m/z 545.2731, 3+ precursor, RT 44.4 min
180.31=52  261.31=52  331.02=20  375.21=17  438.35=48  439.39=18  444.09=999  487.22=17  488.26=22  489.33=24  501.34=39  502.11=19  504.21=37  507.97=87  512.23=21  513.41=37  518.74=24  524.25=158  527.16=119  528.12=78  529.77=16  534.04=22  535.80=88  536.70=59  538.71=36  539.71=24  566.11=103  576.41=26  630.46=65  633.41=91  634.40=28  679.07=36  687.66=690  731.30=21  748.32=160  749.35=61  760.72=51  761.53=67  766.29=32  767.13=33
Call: IM(+15.99)NEEDPEK(+229.16)QR - firm, 99%
Modifications: oxidation on M2 and a TMT 6/10/11-plex tag on K9 | Chemical formula: C64[13C]4H113N18[15N]O25S | Monoisotopic mass: 1632.7980 Da | Precursor mass error: -0.3 ppm | Share of listed intensity explained: 68% | Backbone bonds with an ion: 6 of 10 | Protein: PAT complex subunit CCDC47 (Ccdc47, Q9D024) | Protein positions: 444-454 | Protein's organism: Mus musculus | Order taken from the database: P7-R11
Peak assignments:
444.09 → y5++
687.66 → y9++
748.32 → b6
566.11 → y7++
633.41 → b5
507.97 → y10+++
630.46 → y8++
749.35 → b6 13C
261.31 → b2
501.34 → y6++
504.21 → b4
634.40 → b5 13C
375.21 → b3

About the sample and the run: The sample material stems from Mus musculus. Sample conditions: strain: C2C12; material: myoblast cells; treatment: APEX-galectin-1 proximity labeling; extract: streptavidin enrichment of biotinylated proteins. The digesting enzyme was trypsin. The spectra come from Orbitrap Fusion, and fragmentation was by CID. Fragment m/z values are accurate only to about 0.5.